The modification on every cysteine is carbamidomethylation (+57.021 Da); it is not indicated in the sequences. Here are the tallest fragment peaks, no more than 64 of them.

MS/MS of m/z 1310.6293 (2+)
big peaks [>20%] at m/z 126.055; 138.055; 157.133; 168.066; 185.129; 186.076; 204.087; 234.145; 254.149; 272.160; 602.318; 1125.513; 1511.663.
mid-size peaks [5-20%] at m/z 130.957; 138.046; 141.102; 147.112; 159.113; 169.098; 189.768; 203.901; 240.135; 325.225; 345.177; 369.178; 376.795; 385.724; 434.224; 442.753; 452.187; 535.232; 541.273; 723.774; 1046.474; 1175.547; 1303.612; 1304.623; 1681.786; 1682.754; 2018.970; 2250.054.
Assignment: none found

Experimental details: The specimen is from Arabidopsis thaliana. The peptides come from proteins digested with trypsin. The technique used to fragment the peptides was HCD.